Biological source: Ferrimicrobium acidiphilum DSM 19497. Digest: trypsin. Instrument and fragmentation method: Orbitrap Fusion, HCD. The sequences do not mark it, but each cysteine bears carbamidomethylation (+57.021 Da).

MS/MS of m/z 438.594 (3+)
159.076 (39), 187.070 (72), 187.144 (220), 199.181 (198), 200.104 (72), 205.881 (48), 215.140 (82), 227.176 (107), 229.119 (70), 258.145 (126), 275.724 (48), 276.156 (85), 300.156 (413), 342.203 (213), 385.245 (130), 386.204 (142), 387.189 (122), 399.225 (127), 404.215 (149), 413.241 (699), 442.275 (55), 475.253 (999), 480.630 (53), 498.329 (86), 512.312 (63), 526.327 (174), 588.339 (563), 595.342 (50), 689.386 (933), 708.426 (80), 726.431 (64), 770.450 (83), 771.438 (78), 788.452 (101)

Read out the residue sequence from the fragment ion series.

Neutral precursor mass: 1312.760 Da, from m/z 438.594 at charge 3+.

y ladder, starting at 19.018 for water plus a proton, read from the C-terminus:
y2 276.156: +257.138 = possibly E + K, or R + T (order not shown)
y3 404.215: +128.059 = Q
y4 475.253: +71.038 = A
y5 588.339: +113.086 = L/I
y6 689.386: +101.047 = T
y7 788.452: +99.066 = V
Spacing between the final y ion and MH+: 525.32 = a gap that this step does not resolve

b-ion ladder, read starting at the N-terminus, from a single proton (1.007):
b2 227.176: +226.169 = a gap consistent with L/I + L/I
b3 342.203: +115.027 = D
b4 413.241: +71.038 = A
b5 526.327: +113.086 = L/I

These steps get as far as (226.169 Da)DALVTLAQ(257.138 Da), leaving the gaps open. Leu and Ile weigh the same, so both are written L.

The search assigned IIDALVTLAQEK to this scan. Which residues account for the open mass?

226.169 = II (calculated 226.168)
257.138 = EK (calculated 257.138)
Whole peptide: calculated 1312.760 Da, measured 1312.760.

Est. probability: 0.99
Fragment annotation:
475.253: y4
689.386: y6
413.241: b4
588.339: y5
300.156: IDA internal
187.144: TL-CO internal
342.203: b3
199.181: a2
526.327: b5
404.215: y3
386.204: y3-H2O
385.245: a4
399.225: DALV internal
258.145: y2-H2O
387.189: y3-NH3
227.176: b2
788.452: y7
498.329: a5
276.156: y2
770.450: y7-H2O
215.140: TL internal
708.426: b7-H2O
200.104: AQ internal
187.070: DA internal
229.119: ID internal
159.076: DA-CO internal